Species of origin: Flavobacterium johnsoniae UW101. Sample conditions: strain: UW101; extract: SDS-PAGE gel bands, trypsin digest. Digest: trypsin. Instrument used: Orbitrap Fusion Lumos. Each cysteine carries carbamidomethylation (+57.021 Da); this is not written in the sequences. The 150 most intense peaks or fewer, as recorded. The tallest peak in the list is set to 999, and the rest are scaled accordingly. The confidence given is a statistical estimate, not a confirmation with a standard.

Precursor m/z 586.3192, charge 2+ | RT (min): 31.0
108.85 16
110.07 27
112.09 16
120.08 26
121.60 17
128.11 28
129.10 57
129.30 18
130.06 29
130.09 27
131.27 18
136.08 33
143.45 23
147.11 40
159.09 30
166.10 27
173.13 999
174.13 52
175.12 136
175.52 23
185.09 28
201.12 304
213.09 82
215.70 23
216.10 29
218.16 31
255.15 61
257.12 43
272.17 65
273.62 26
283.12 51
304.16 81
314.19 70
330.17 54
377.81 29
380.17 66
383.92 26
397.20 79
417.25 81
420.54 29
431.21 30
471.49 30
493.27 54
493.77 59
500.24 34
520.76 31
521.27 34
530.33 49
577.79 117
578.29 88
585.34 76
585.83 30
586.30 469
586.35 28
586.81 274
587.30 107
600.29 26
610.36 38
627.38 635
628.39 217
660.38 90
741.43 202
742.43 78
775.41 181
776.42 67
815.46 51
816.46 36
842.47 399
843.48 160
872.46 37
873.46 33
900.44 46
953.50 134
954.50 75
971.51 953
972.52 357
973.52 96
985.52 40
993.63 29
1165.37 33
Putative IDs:
1. SIETNPLLER | firm
Calculated mass: 1170.6245 Da | Mass error: -0.5 ppm | Explained intensity: 62% | Precursor neutral mass: 1170.624 Da | Cleavage: one end was not made by the enzyme | Order not shown by the fragments: S1-I2
Peak annotations: immonium R-17 112.09 | a(2) 173.13 | a(2) iso1 174.13 | y(1) 175.12 | b(2) 201.12 | int TN 216.10 | y(2) 304.16 | y(5)(2+) 314.19 | b(3) 330.17 | y(3) 417.25 | b(4) 431.21 | y(4) 530.33 | y(5)-17 610.36 | y(5) 627.38 | y(5) iso1 628.39 | y(6) 741.43 | y(6) iso1 742.43 | y(7) 842.47 | y(7) iso1 843.48 | y(8)-18 953.50 | y(8)-18 iso1 954.50 | y(8) 971.51 | y(8) iso1 972.52 | y(8) iso2 973.52